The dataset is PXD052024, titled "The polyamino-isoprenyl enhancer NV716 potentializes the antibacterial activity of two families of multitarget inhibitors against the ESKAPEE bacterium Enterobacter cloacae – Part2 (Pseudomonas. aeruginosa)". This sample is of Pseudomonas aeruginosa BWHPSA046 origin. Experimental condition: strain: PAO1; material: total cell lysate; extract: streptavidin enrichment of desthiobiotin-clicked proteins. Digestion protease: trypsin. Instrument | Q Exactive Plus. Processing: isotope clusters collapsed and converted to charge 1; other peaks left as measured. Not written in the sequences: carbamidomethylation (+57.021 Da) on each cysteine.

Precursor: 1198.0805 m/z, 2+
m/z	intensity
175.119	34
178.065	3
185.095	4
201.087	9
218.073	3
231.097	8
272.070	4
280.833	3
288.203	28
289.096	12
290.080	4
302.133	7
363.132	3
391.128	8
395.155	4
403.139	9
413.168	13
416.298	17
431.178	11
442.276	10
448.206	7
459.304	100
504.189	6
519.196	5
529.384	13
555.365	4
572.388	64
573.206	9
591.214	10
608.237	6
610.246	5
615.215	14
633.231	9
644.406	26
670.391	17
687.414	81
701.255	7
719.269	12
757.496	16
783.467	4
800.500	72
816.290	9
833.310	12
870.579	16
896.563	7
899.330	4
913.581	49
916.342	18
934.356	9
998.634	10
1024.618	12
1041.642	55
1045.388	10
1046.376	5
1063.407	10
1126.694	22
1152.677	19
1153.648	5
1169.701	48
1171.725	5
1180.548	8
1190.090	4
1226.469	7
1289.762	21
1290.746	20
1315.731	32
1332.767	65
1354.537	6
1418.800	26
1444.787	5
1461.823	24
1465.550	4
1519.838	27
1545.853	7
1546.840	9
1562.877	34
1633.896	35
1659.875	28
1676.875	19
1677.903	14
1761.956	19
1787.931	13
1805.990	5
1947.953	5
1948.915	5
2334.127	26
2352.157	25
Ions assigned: y1 at 175.119, b2 at 201.087, int ET at 231.097, int EC-H2O at 272.070, y2 at 288.203, int CQ at 289.096, int EC at 290.080, b3 at 302.133, int TEC at 391.128, int CQN at 403.139, b4-H2O at 413.168, b4 at 431.178, y3-NH3 at 442.276, y3 at 459.304, int CQNT at 504.189, y4-NH3 at 555.365, y4 at 572.388, b5-H2O at 573.206, b5 at 591.214, y5-NH3 at 670.391, y5 at 687.414, b6-H2O at 701.255, b6 at 719.269, y6-NH3 at 783.467, y6 at 800.500, b7-NH3 at 816.290, b7 at 833.310, y7-NH3 at 896.563, y7 at 913.581, b8-H2O at 916.342, b8 at 934.356, y8-NH3 at 1024.618, y8 at 1041.642, b9-H2O at 1045.388, b9-NH3 at 1046.376, b9 at 1063.407, y9-NH3 at 1152.677, y9 at 1169.701, b10 at 1226.469, y10-NH3 at 1315.731, y10 at 1332.767, b11 at 1354.537, y11-NH3 at 1444.787, y11 at 1461.823, b12-NH3 at 1465.550, y12 at 1562.877, y13-NH3 at 1659.875, y13 at 1676.875, y14-NH3 at 1787.931, y15-NH3 at 1947.953
Putative peptide: AETECQNTEYQQLLDIK[Carbamyl]IR - highly likely, 90%
Molecular formula: C100H163N29O37S
Calculated mass: 2394.1485 Da
Error: -0.9 ppm
Intensity explained: 70%
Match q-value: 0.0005
From protein: Keratin, type I cytoskeletal 10 (KRT10, P13645)
Stretches of unproven order: A1-E2